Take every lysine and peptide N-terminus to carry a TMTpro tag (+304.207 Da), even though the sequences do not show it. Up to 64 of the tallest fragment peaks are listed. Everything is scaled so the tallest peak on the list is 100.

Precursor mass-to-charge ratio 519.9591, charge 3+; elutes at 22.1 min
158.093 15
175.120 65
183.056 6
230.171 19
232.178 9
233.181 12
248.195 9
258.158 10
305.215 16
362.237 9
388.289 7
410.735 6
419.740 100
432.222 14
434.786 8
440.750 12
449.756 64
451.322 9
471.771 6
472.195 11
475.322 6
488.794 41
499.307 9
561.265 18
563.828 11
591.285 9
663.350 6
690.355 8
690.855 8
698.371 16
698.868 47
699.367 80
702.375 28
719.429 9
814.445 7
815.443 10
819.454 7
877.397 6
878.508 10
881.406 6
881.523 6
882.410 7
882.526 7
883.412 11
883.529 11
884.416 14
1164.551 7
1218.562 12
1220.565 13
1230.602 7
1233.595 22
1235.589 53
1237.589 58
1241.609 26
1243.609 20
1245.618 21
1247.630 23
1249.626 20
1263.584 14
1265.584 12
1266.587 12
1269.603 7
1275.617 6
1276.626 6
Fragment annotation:
- y1 +R, 175.120
- y3 +QE, 432.222
- y4 +E, 561.265
- b2++ +MK, 434.786
- b3++ +E, 499.307
- b4++ +E, 563.828
- y1-NH3, 158.093
- whole tag, 305.215
Best candidate: MKEEQER
How sure: toss-up, 45%
Lower-ranked matches: KMEEEQR (toss-up, 45%)
Another sequence also explains some of the peaks.

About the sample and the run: The sample under study is from Mus musculus. Hippocampal tissue fractions run on short gels, in-gel trypsin digestion, TMT18-plex labelling, pooled, basic pH RP fractionation, nano C18 90 min gradient LC-MS/MS on Orbitrap Exploris 480, data-dependent HCD. Experimental condition: run type: fraction series; material: hippocampus; fraction: 40. For digestion, trypsin was used. Acquisition details: instrument Orbitrap Exploris 480, fragmentation HCD.